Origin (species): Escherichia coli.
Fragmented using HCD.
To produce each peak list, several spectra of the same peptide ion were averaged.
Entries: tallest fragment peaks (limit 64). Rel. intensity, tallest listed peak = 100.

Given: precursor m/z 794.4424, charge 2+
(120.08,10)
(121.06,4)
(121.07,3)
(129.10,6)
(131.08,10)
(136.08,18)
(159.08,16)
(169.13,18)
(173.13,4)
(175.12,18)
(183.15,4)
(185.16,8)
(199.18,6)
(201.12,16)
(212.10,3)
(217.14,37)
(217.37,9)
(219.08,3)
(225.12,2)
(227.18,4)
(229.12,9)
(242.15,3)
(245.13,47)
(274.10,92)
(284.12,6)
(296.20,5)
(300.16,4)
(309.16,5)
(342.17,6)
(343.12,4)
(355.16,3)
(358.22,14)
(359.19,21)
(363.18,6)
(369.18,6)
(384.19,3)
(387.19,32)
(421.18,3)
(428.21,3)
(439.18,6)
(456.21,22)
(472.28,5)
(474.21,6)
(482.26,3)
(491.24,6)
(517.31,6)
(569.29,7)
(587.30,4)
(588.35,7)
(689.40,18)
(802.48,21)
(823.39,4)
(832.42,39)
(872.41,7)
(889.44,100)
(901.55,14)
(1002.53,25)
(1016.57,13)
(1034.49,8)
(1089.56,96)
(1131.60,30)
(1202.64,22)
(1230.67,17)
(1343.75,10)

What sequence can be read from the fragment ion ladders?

Precursor m/z 794.4424 at 2+ works out to 1586.870 Da neutral mass.

y ladder, starting at 19.018 for water plus a proton, read from the C-terminus:
y1 175.12: +156.10 = R
y 517.31: +342.19 = possibly R + W
y 588.35: +71.04 = A
y 689.40: +101.05 = T
y 802.48: +113.08 = L/I
y 901.55: +99.07 = V
y 1016.57: +115.02 = D
y 1131.60: +115.03 = D
y 1230.67: +99.07 = V
y 1343.75: +113.08 = L/I
Interval from the last y ion to the full peptide (MH+): 244.13 = possibly F + P, or L/I + M

The b series is read from the N-terminus and starts from a proton (1.007):
b2 245.13: +244.12 = possibly F + P, or L/I + M
b3 358.22: +113.09 = L/I

The steps fix <244.12>LVDDVLTA<342.19>R, where a mass stands for residues that they leave open. Any L could be I.

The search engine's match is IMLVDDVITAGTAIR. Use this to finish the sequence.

IM accounts for the 244.12 gap (calc. 244.125).
GTAI accounts for the 342.19 gap (calc. 342.190).
Whole peptide: calculated 1586.870 Da, measured 1586.870.

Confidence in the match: 0.99
Assignments: 175.12 y1, 217.14 a2, 245.13 b2, 358.22 b3, 517.31 y5, 588.35 y6, 689.40 y7, 802.48 y8, 901.55 y9, 1016.57 y10, 1131.60 y11, 1230.67 y12, 1343.75 y13